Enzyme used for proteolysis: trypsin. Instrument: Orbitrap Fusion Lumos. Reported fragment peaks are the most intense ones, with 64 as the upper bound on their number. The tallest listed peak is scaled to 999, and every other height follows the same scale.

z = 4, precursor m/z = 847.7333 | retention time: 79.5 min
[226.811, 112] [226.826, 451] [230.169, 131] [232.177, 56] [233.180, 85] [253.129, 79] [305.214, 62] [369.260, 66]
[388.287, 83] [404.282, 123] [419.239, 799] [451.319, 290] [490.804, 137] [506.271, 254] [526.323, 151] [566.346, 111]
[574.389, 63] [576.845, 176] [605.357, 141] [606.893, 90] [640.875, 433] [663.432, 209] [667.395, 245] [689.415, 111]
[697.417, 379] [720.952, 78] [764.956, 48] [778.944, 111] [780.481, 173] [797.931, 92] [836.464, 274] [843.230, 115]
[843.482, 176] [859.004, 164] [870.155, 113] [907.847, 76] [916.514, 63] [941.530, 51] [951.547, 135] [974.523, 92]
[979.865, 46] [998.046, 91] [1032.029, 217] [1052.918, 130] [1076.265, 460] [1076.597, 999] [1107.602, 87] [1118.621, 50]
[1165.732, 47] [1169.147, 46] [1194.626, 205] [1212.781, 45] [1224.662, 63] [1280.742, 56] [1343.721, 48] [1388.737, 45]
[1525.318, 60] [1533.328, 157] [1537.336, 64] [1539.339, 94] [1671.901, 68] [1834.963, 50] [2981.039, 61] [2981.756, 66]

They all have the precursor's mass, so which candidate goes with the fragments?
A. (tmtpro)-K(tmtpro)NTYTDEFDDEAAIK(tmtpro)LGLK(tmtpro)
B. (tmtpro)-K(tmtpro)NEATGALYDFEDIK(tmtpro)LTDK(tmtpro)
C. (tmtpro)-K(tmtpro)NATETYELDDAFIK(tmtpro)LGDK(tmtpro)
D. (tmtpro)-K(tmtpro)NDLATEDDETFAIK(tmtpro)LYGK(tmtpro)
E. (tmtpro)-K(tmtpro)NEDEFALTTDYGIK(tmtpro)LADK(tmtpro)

Result: B, (tmtpro)-K(tmtpro)NEATGALYDFEDIK(tmtpro)LTDK(tmtpro). Matches (b and y ions) = 3 for A, 30 for B, 7 for C, 3 for D and 7 for E.

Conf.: 0.99
Interpreted peaks: 451.319 -> y1 | 566.346 -> y2 | 667.395 -> y3 | 780.481 -> y4 | 1212.781 -> y5 | 606.893 -> y5++ | 663.432 -> y6++ | 720.952 -> y7++ | 859.004 -> y9++ | 916.514 -> y10++ | 998.046 -> y11++ | 1118.621 -> y14++ | 1169.147 -> y15++ | 369.260 -> b1++ | 490.804 -> b3++ | 526.323 -> b4++ | 576.845 -> b5++ | 605.357 -> b6++ | 1280.742 -> b7 | 640.875 -> b7++ | 697.417 -> b8++ | 778.944 -> b9++ | 1671.901 -> b10 | 836.464 -> b10++ | 974.523 -> b12++ | 1032.029 -> b13++ | 870.155 -> b15+++ | 907.847 -> b16+++ | 941.530 -> b17+++ | 979.865 -> b18+++ | 843.230 -> prec-H2O++++ | 843.482 -> prec-NH3++++ | 305.214 -> intact tag